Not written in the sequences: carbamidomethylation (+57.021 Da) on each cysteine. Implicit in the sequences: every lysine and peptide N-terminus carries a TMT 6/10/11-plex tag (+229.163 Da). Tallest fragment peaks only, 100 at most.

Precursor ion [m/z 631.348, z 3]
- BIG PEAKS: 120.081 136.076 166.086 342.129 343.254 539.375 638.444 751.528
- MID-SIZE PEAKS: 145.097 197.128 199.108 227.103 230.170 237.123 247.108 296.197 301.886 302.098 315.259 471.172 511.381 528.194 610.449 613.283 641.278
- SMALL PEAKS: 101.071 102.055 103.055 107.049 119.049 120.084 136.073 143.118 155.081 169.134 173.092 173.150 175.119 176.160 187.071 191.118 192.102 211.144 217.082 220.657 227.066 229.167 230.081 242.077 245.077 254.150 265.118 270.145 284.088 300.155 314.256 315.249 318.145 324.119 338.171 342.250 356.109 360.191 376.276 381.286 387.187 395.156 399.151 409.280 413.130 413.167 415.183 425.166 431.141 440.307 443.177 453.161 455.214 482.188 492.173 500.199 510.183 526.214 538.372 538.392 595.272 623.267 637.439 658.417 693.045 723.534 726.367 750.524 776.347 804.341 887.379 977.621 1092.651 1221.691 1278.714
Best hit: IPVVLPEDEGIYTAF [confident, 99%]
Modifications: only the fixed ones; Monoisotopic mass: 1891.0182 Da; Backbone bonds with an ion: 12 of 14; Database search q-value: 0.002; Precursor neutral mass: 1891.022 Da; Order not shown by the fragments: P6-E7, I11-Y12
Fragment ions: 102.055: imm(E), 120.081: imm(F), 136.076: imm(Y), 145.097: int TA-CO, 155.081: int TA-H2O, 166.086: y1+, 169.134: int PV-CO, 173.092: int TA, 187.071: int EG, 197.128: int PV, 199.108: int PE-CO, 211.144: int LP, 217.082: int ED-CO, 227.066: int ED-H2O, 227.103: int PE, 230.170: whole tag, 237.123: y2+, 245.077: int ED, 247.108: int YT-H2O, 265.118: int YT, 284.088: int DEG-H2O, 296.197: int PVV, 300.155: int EGI, 302.098: int DEG, 315.259: a1+, 324.119: int PED-H2O, 338.171: y3+, 342.129: int PED, 343.254: b1+, 409.280: int PVVL, 415.183: int DEGI, 431.141: int EDEG, 440.307: b2+, 455.214: int LPED, 471.172: int PEDE, 511.381: a3+, 528.194: int PEDEG, 539.375: b3+, 610.449: a4+, 638.444: b4+, 641.278: int PEDEGI, 723.534: a5+, 751.528: b5+, 977.621: b7+, 1092.651: b8+, 1221.691: b9+, 1278.714: b10+

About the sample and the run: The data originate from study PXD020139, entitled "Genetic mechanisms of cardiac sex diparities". The sample was prepared from Mus musculus. Sample conditions: material: heart; mixed conditions: sexes and strains or genotypes in one TMT set; fraction: 3. Proteolysis: trypsin. MS instrument: Q Exactive HF | fragmentation: HCD.